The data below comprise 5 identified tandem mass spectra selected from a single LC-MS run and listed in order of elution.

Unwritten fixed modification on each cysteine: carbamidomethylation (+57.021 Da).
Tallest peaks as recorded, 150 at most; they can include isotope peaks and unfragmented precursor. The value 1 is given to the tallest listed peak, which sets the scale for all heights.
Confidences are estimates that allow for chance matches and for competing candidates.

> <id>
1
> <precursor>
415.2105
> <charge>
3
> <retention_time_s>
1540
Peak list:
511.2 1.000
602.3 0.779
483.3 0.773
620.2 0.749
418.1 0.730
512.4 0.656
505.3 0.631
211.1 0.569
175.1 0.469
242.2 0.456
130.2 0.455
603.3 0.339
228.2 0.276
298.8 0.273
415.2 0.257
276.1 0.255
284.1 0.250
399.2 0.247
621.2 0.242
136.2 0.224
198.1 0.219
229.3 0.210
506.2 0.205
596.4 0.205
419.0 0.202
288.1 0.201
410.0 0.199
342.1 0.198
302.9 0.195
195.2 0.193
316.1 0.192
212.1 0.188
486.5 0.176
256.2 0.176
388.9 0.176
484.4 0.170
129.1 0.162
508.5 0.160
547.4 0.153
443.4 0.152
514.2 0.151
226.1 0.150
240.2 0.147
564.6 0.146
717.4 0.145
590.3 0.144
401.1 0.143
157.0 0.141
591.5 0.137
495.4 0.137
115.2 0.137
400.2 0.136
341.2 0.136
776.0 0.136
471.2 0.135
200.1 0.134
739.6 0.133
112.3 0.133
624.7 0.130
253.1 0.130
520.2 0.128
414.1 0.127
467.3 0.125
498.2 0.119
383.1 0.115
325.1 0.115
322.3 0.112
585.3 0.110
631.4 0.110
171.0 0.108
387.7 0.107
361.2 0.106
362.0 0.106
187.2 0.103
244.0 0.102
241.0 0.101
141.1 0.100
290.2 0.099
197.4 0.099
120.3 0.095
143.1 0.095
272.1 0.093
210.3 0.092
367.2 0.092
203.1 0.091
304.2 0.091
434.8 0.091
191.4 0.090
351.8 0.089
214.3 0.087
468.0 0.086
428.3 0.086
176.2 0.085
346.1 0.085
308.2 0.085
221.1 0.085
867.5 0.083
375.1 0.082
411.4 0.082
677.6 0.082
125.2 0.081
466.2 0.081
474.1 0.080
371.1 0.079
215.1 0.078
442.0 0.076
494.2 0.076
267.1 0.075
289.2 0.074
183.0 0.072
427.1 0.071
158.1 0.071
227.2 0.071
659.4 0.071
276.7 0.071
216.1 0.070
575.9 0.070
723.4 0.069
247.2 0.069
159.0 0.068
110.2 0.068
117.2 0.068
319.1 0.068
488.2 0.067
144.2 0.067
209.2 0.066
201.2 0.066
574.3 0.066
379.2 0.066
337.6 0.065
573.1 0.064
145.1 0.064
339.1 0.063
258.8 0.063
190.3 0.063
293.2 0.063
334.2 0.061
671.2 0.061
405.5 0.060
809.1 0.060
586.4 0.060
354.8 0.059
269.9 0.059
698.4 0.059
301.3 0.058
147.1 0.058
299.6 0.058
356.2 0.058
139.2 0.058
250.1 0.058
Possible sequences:
- ARPWIDSGGER | high
Formula: C53H82N18O17; Calculated monoisotopic mass: 1242.6105 Da; Mass error: -0.7 ppm
Explained peaks:
175.1 y1
200.1 a2
211.1 b2-NH3
228.2 b2
253.1 y5^2+
256.2 b4^2+
304.2 y2
325.1 b3
361.2 y3
367.2 y7^2+
401.1 y4-NH3
418.1 y4
419.0 y4 isotope
494.2 b4-NH3
505.3 y5
506.2 y5 isotope
511.2 b4
620.2 y6
621.2 y6 isotope

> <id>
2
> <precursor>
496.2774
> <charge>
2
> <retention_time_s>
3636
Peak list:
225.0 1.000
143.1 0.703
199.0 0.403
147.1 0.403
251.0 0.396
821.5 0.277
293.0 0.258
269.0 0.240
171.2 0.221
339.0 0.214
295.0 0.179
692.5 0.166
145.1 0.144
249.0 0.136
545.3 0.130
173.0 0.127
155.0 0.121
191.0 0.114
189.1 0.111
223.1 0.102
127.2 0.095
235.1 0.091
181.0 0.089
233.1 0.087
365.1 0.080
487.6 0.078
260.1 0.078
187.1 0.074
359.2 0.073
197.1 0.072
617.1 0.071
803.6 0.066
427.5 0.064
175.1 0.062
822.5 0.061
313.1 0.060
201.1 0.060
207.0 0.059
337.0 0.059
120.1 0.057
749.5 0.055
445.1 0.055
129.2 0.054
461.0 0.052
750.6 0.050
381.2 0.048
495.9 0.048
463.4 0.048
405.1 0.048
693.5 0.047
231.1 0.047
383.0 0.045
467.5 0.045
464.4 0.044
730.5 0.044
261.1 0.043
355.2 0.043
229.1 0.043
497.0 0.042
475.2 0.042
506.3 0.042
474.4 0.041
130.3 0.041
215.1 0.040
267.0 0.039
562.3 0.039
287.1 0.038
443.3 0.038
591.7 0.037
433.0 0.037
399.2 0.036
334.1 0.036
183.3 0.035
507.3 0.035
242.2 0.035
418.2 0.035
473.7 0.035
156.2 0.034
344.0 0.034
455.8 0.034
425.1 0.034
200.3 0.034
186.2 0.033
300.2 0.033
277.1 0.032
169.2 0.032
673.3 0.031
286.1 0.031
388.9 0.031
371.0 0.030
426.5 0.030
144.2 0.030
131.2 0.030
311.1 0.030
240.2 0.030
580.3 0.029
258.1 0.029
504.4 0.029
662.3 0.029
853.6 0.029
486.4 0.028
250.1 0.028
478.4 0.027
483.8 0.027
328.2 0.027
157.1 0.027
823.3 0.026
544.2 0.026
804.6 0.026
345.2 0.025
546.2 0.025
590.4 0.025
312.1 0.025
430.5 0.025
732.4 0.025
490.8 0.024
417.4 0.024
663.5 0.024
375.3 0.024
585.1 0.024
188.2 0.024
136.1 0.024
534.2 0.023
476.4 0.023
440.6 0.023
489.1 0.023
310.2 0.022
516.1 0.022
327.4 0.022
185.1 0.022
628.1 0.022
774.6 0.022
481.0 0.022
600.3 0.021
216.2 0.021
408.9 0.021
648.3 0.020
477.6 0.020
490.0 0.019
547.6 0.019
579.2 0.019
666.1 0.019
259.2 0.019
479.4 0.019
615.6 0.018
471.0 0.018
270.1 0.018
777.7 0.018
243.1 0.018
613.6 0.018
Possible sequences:
- AVEFADVLK | high
Formula: C46H74N10O14; Calculated monoisotopic mass: 990.5386 Da; Mass error: +1.7 ppm
Explained peaks:
120.1 immonium F
143.1 a2
147.1 y1
171.2 b2
300.2 b3
359.2 y3
474.4 y4
545.3 y5
546.2 y5 isotope
692.5 y6
693.5 y6 isotope
732.4 b7
821.5 y7
822.5 y7 isotope

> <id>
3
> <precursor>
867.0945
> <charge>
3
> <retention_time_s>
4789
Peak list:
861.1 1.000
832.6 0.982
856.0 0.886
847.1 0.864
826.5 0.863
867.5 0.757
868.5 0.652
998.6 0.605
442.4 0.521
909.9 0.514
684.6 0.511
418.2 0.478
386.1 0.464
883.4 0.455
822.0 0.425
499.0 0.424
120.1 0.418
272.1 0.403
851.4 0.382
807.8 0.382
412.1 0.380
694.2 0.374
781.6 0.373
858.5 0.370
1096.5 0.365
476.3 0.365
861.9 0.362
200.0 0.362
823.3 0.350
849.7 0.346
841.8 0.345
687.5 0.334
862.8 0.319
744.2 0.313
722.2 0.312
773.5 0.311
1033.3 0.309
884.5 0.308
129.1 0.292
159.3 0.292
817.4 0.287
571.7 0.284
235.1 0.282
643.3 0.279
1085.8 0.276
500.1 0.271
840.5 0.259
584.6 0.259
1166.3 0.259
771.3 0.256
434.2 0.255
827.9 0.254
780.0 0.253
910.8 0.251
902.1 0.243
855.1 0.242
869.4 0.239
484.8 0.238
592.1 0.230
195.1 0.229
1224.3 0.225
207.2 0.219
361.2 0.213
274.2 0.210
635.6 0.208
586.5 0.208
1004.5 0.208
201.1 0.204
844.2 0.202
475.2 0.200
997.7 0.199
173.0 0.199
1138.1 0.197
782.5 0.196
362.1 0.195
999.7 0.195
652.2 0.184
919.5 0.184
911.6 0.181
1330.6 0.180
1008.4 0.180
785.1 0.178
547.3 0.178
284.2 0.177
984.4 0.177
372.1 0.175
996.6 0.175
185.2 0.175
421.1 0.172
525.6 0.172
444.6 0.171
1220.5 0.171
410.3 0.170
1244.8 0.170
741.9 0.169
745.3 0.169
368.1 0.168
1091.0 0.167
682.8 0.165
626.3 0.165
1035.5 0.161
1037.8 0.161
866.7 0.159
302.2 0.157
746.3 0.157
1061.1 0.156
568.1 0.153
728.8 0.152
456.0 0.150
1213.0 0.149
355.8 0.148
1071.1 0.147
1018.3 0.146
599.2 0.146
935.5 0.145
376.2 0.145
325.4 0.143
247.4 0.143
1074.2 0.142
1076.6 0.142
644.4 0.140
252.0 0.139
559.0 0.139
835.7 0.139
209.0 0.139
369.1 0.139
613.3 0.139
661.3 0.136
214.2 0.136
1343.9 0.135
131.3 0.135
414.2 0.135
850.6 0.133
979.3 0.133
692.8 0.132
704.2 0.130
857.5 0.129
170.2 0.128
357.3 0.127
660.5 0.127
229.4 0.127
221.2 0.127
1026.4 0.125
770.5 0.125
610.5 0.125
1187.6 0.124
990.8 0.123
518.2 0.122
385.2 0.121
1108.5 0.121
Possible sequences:
- TFHIGGAAQIADSSFVESSFEGTIK | high
Formula: C116H175N29O39; Calculated monoisotopic mass: 2598.2602 Da; Mass error: +0.6 ppm
Explained peaks:
120.1 immonium F
221.2 a2
361.2 y3
368.1 b3-H2O
386.1 b3
418.2 y4
442.4 b9^2+
547.3 y5
592.1 b12^2+
613.3 b6
635.6 b13^2+
694.2 y6
781.6 y7
782.5 y7 isotope
861.1 parent-H2O^3+
883.4 b9
884.5 b9 isotope
909.9 b18^2+
996.6 b10
1096.5 y10
1330.6 y12

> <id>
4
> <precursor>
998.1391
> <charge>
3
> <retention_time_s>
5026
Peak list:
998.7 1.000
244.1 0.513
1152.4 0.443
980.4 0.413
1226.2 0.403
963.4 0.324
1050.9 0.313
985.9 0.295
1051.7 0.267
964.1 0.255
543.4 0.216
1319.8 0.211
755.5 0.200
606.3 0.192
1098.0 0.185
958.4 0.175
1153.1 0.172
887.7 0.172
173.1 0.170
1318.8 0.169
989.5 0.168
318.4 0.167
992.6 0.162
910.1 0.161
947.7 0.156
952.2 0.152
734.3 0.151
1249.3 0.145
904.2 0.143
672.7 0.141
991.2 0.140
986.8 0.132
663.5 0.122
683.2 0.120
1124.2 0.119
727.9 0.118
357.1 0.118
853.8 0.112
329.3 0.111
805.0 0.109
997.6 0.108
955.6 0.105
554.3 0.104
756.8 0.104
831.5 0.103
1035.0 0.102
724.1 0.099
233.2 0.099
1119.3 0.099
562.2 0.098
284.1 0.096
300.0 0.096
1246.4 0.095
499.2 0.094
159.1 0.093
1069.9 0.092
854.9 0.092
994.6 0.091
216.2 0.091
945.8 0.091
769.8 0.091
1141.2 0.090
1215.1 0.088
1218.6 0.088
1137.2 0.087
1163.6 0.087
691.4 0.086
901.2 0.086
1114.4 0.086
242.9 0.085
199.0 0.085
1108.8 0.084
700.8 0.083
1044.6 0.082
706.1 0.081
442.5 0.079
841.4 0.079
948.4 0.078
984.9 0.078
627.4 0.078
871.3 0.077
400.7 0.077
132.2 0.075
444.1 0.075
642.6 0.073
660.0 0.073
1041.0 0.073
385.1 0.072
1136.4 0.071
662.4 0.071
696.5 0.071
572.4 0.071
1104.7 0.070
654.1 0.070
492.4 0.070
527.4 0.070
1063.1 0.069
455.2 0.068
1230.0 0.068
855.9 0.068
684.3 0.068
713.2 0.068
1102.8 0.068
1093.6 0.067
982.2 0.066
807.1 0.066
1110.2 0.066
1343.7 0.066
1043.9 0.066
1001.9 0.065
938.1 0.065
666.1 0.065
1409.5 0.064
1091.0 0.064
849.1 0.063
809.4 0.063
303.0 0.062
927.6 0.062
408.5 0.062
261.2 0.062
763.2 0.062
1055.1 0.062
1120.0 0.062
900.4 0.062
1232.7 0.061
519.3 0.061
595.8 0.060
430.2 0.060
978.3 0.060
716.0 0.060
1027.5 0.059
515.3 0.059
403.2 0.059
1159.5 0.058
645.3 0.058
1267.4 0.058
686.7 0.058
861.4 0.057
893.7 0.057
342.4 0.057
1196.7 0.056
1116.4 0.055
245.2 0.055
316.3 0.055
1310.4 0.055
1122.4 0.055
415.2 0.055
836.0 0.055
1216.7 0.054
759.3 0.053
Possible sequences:
- DGAIWFSDPTYGIDQAEEGVPRPSEQK | high
Formula: C132H194N34O46; Calculated monoisotopic mass: 2991.3886 Da; Mass error: +2.3 ppm
Explained peaks:
159.1 immonium W
173.1 b2
216.2 a3
244.1 b3
357.1 b4
543.4 b5
727.9 y13^2+
759.3 b7-H2O
841.4 y7
952.2 y17^2+
989.5 b9
1050.9 y19^2+
1108.8 y20^2+
1152.4 y21^2+
1318.8 y23^2+

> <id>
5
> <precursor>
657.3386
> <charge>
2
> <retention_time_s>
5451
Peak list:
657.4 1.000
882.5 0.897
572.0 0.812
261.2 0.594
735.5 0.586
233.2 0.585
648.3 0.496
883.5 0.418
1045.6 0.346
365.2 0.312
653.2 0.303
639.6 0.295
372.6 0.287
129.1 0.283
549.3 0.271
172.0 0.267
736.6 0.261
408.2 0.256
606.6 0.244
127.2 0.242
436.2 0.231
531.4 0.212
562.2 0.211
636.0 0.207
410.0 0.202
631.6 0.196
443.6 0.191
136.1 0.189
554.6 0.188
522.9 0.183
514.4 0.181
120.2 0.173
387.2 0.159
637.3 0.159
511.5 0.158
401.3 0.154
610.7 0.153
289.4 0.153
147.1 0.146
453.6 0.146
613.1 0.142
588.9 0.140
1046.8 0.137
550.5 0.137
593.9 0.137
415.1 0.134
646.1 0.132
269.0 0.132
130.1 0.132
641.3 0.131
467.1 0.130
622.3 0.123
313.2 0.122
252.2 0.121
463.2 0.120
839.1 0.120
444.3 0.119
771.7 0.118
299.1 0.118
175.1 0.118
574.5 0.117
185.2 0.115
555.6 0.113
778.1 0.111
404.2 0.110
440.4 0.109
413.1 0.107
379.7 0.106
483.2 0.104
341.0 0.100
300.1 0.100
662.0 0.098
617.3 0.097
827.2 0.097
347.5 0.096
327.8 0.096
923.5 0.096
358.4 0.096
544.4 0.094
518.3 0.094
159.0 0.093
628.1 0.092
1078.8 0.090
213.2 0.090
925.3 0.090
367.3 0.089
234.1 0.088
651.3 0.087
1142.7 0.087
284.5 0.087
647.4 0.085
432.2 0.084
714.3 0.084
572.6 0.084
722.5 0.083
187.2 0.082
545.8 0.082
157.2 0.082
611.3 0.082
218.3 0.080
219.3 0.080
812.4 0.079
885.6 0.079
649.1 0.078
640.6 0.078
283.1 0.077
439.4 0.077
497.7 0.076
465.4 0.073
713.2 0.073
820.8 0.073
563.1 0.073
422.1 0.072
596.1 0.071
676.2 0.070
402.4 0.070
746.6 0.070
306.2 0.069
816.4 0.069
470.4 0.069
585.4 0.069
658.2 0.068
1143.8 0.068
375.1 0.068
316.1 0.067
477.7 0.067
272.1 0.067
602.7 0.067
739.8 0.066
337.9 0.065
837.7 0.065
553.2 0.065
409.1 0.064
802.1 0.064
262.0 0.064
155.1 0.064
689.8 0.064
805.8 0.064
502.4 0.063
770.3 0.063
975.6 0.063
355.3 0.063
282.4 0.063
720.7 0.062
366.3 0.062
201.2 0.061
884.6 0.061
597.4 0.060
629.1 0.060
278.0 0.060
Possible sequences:
- GNPYFWLAFAK | high
Formula: C67H88N14O14; Calculated monoisotopic mass: 1312.6604 Da; Mass error: +1.7 ppm
Explained peaks:
120.2 immonium F
129.1 y1-H2O
136.1 immonium Y
147.1 y1
155.1 b2-NH3
159.0 immonium W
172.0 b2
201.2 y2-NH3
218.3 y2
252.2 b3-NH3
269.0 b3
365.2 y3
366.3 y3 isotope
404.2 a4
415.1 b4-NH3
432.2 b4
436.2 y4
549.3 y5
572.0 y9^2+
648.3 parent-H2O^2+
735.5 y6
736.6 y6 isotope
882.5 y7
883.5 y7 isotope
1045.6 y8
1046.8 y8 isotope
1142.7 y9
1143.8 y9 isotope

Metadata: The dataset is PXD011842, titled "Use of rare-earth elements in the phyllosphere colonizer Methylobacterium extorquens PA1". Source organism: Methylorubrum extorquens PA1. Sample conditions: strain: PA1; material: bacterial cells; setting: in planta (Arabidopsis thaliana phyllosphere). Protease used: trypsin. Spectra from Orbitrap Fusion, fragmentation method HCD. Fragment m/z values are accurate only to about 0.5.